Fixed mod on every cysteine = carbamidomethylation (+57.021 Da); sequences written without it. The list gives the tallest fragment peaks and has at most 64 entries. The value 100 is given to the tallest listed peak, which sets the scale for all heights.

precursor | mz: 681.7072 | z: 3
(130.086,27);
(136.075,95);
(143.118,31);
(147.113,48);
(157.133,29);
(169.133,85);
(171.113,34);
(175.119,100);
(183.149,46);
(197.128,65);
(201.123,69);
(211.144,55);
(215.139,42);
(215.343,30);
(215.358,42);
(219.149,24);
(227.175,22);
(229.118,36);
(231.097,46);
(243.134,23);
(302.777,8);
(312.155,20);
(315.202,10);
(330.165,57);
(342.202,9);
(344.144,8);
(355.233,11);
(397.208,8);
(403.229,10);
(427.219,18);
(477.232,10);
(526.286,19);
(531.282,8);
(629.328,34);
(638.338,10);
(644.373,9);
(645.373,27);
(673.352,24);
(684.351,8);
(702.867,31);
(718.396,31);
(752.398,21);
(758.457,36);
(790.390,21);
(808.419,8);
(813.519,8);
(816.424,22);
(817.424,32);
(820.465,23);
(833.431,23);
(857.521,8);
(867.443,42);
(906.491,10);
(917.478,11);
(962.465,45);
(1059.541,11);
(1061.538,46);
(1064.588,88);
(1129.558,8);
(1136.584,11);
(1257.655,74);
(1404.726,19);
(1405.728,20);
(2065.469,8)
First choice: IPVTEVFPVVEDGRW(kyn)PAK
Assignment confidence: 85%
Competing matches: something else - 15%
Mods: oxidation to kynurenine on W15 | Backbone bonds with an ion: 11 of 17 | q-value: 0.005 | Precursor neutral mass: 2042.100 Da | Order not shown by the fragments: I1-P2, T4-E5, P8-V9, G13-W15, P16-A17
Peak annotations:
(130.086,27) (y1-NH3);
(136.075,95) (none);
(143.118,31) (none);
(147.113,48) (y1);
(157.133,29) (none);
(169.133,85) (none);
(171.113,34) (none);
(175.119,100) (none);
(183.149,46) (a2);
(197.128,65) (none);
(201.123,69) (y2-NH3);
(211.144,55) (b2);
(215.139,42) (none);
(215.343,30) (none);
(215.358,42) (none);
(219.149,24) (none);
(227.175,22) (none);
(229.118,36) (none);
(231.097,46) (none);
(243.134,23) (none);
(302.777,8) (none);
(312.155,20) (int(VTE-H2O));
(315.202,10) (y3);
(330.165,57) (int(VTE));
(342.202,9) (none);
(344.144,8) (int(VED));
(355.233,11) (none);
(397.208,8) (none);
(403.229,10) (none);
(427.219,18) (int(PVTE));
(477.232,10) (int(TEVF));
(526.286,19) (int(PVTEV));
(531.282,8) (none);
(629.328,34) (y11++);
(638.338,10) (none);
(644.373,9) (none);
(645.373,27) (none);
(673.352,24) (int(PVTEVF));
(684.351,8) (none);
(702.867,31) (y12++);
(718.396,31) (y6);
(752.398,21) (y13++);
(758.457,36) (none);
(790.390,21) (none);
(808.419,8) (none);
(813.519,8) (none);
(816.424,22) (none);
(817.424,32) (none);
(820.465,23) (none);
(833.431,23) (y7);
(857.521,8) (none);
(867.443,42) (y15++);
(906.491,10) (none);
(917.478,11) (none);
(962.465,45) (y8);
(1059.541,11) (none);
(1061.538,46) (y9);
(1064.588,88) (none);
(1129.558,8) (none);
(1136.584,11) (none);
(1257.655,74) (y11);
(1404.726,19) (y12);
(1405.728,20) (y12 isotope);
(2065.469,8) (none)

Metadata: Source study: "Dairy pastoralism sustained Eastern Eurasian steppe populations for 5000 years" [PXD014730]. Conditions of this sample: organism: Homo sapiens (ancient); material: dental calculus; extract: demineralized, SP3 protein extraction. The enzyme used for digestion was trypsin. Spectra from Q Exactive.